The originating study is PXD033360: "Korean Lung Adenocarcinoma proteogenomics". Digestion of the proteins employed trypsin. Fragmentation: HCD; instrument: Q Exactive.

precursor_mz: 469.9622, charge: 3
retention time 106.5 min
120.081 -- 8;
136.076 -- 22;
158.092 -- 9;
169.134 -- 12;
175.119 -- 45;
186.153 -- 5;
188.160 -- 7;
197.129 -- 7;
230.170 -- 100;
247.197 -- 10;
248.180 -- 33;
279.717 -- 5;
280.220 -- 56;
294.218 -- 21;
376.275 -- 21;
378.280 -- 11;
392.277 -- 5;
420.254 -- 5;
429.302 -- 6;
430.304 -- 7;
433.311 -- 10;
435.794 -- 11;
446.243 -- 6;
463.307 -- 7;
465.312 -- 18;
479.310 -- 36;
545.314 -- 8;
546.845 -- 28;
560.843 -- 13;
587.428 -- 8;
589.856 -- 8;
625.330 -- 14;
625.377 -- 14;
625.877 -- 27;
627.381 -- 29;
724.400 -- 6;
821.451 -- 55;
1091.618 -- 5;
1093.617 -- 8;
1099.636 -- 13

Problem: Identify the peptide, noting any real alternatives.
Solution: (tmt)-K(tmt)PVSSYLR (prob. 0.99)

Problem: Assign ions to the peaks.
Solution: 230.17 [whole tag] | 821.45 [y7+] | 175.12 [y1+] | 479.31 [b5++] | 136.08 [Y immonium] | 294.22 [b1++] | 625.33 [y5+] | 560.84 [b6++] | 435.79 [b4++] | 158.09 [y1-NH3+] | 587.43 [b1+] | 724.40 [y6+] | 392.28 [b3++]

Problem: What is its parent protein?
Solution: Transcription factor A, mitochondrial (TFAM, Q00059), residues 52 to 59.

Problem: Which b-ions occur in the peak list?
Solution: b1, b3, b4, b5 and b6.